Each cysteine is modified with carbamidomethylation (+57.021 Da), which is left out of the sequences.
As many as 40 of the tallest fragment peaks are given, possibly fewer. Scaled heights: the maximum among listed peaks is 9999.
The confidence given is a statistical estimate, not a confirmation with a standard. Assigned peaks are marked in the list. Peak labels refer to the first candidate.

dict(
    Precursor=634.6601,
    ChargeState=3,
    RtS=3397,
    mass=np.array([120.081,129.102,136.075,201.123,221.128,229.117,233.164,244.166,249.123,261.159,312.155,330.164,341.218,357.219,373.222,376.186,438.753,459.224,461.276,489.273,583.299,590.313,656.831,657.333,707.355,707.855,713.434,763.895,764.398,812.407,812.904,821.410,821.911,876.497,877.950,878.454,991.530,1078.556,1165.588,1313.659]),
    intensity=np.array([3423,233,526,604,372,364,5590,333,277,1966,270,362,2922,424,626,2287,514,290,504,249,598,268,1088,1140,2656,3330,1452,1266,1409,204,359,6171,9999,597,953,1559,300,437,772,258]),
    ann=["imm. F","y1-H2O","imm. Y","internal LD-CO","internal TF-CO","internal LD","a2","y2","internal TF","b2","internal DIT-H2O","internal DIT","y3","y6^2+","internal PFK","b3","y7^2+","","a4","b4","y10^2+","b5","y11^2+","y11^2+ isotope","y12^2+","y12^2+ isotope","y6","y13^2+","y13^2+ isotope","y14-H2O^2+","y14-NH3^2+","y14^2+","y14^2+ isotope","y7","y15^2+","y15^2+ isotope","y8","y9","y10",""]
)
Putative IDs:
  FLDITFSSDYPFKPPK | secure
Modifications: none; Formula: C93H132N18O25; Backbone bonds with an ion: 12 of 15; Neutral mass: 1900.958 Da; Order not shown by the fragments: P11-K13, P15-K16

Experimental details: Sample species: Homo sapiens. Precursors were fragmented using HCD.